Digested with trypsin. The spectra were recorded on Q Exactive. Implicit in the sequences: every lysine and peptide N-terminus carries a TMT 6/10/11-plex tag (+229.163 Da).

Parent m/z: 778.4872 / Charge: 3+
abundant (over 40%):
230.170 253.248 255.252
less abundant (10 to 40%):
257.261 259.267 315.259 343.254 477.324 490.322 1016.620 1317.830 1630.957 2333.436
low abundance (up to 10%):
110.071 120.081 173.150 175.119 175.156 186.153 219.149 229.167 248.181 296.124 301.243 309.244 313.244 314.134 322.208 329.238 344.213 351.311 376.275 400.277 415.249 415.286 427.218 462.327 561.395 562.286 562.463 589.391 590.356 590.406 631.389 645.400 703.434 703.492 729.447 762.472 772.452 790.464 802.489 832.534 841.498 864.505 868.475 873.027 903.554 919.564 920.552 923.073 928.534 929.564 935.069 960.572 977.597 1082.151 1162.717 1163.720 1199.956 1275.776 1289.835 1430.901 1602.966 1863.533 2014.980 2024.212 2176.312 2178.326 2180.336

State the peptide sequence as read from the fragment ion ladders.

Given a precursor m/z of 778.4872 and a charge of 3+, the neutral mass equals 2332.440 Da.

The y-ion series, read from the C-terminus, with a start of 19.018 (water plus a proton):
y1 376.275: +357.257 = K(+229.16)
y2 477.324: +101.049 = T
y3 590.406: +113.082 = L/I
y4 703.492: +113.086 = L/I
y5 832.534: +129.042 = E
y6 919.564: +87.030 = S
y7 1016.620: +97.056 = P
y9 1430.901: +414.281 = a gap that fits G + K(+229.16) (order open)
Last y -> MH+ (whole peptide): 902.55 = an open gap

Series: b; read from: N-terminus; start: a proton (1.007):
b1 343.254: +342.247 = L/I with the terminal +229.16
b2 490.322: +147.068 = F
b3 589.391: +99.069 = V
b4 703.434: +114.043 = N
b5 790.464: +87.030 = S
b6 903.554: +113.090 = L/I
b7 960.572: +57.018 = G
b8 1317.830: +357.258 = K(+229.16)
b ion 1630.957: +313.127 = an open gap

Match = LFVNSIGKPSEIITK, mass (calc.) = 2332.434 Da. The ladders do not distinguish L from I.

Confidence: high, 99%
Fragment annotation: 120.081 Imm-F, 230.170 whole tag, 296.124 int PSE-H2O, 314.134 int PSE, 315.259 a(1), 343.254 b(1), 376.275 y(1), 427.218 int PSEI, 462.327 a(2), 477.324 y(2), 490.322 b(2), 561.395 a(3), 589.391 b(3), 590.406 y(3), 703.434 b(4), 703.492 y(4), 762.472 a(5), 772.452 b(5)-H2O, 790.464 b(5), 832.534 y(5), 873.027 y(12)++, 903.554 b(6), 919.564 y(6), 920.552 b(13)-NH3++, 960.572 b(7), 1016.620 y(7), 1289.835 a(8), 1317.830 b(8), 1430.901 y(9), 1602.966 a(11), 1630.957 b(11), 2333.436 precursor